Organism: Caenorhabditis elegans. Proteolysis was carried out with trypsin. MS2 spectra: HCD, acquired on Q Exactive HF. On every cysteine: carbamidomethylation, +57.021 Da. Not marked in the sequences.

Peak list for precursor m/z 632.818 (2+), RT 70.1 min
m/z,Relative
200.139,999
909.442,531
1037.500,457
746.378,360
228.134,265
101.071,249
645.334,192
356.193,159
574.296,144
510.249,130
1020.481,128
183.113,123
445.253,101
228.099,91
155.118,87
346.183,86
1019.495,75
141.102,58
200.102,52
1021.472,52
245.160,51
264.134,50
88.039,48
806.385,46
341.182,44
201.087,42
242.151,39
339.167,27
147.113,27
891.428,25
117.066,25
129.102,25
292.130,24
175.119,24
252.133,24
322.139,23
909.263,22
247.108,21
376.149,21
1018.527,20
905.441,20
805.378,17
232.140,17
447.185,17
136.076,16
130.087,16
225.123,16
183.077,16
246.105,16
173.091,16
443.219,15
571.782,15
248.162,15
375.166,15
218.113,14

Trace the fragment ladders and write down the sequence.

From precursor m/z 632.818 and charge 2+, the neutral mass comes to 1263.621 Da.

Starting from water plus a proton (19.018), the y series reads from the C-terminus:
y1 175.119: +156.101 = R
y2 232.140: +57.021 = G
y3 346.183: +114.043 = N
y4 445.253: +99.070 = V
y5 574.296: +129.043 = E
y6 645.334: +71.038 = A
y7 746.378: +101.044 = T
y8 909.442: +163.064 = Y
y9 1037.500: +128.058 = Q
Last y -> MH+ (whole peptide): 227.13 = a mass that would fit A + R, or L/I + N, or Q + V

Series: b; read from: N-terminus; start: a proton (1.007):
b2 228.134: +227.127 = a mass that would fit A + R, or L/I + N, or Q + V
b3 356.193: +128.059 = Q

From these steps alone: [227.127]QYTAEVNGR.

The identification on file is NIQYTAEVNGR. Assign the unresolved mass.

227.127 Da is NI, whose residues add up to 227.127.
Total: 1263.621 Da calculated, 1263.621 Da from the precursor.

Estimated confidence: 99%
Assignments: 101.07: immonium Q, 136.08: immonium Y, 173.09: int. TA, 175.12: y1, 183.08: int. AE-H2O, 200.14: a2, 201.09: int. AE, 228.13: b2, 232.14: y2, 242.15: int. IQ, 264.13: int. QY-CO, 292.13: int. QY, 339.17: b3-NH3, 346.18: y3, 356.19: b3, 445.25: y4, 510.25: y9-H2O²⁺, 574.30: y5, 645.33: y6, 746.38: y7, 891.43: y8-H2O, 909.44: y8, 1019.50: y9-H2O, 1020.48: y9-NH3, 1037.50: y9